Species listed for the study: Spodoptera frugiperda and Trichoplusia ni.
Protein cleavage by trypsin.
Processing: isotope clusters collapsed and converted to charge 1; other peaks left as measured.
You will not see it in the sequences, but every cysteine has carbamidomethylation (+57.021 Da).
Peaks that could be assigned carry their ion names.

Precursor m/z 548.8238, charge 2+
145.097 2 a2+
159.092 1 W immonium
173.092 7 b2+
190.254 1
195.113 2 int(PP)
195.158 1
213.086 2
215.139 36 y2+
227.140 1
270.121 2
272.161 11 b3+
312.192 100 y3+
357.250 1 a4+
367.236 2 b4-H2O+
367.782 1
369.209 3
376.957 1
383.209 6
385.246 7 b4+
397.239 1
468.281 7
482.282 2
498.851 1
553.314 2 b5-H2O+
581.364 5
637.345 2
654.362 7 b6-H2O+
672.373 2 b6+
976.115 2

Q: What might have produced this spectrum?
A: TAVLWTIPPV
Match confidence: 99%

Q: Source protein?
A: WD repeat-containing protein 47 isoform X1 (LOC118269030, A0A9R0E7G7, Spodoptera frugiperda), residues 902 to 911 (shared; other genes: 3).

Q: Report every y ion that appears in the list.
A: y2 and y3.

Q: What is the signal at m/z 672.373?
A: Ion: b6+. m/z: 672.373. Corresponds to the first 6 residues (TAVLWT), charge 1+.